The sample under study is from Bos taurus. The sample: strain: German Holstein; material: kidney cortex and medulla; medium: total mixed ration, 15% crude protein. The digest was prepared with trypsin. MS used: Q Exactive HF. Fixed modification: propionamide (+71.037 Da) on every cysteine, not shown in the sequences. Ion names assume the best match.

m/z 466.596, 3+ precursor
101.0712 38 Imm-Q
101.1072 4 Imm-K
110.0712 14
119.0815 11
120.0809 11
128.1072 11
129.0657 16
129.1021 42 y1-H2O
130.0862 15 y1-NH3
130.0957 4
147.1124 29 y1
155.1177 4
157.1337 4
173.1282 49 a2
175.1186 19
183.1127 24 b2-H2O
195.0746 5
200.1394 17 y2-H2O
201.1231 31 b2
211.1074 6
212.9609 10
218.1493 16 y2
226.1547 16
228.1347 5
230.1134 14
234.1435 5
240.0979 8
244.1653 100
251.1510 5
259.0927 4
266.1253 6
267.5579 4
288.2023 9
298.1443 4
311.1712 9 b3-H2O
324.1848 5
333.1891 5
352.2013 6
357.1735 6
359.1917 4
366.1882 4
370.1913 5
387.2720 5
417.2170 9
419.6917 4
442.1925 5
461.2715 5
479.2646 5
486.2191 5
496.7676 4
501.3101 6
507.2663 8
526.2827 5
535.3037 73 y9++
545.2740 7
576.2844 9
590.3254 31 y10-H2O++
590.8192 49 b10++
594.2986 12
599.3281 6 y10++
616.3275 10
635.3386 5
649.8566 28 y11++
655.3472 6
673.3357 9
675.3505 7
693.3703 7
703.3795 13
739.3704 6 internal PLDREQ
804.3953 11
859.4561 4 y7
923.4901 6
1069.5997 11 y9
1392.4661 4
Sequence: VTQPLDREQIAK (99%)
Chemical formula: C60H104N18O20
Cleavages seen: 6 of 11
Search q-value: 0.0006
From protein: Cadherin-1 (CDH1, Q6R8F2)
Protein's organism: Bos taurus
Order not fixed by the main ion series: P4-L5, D6-I10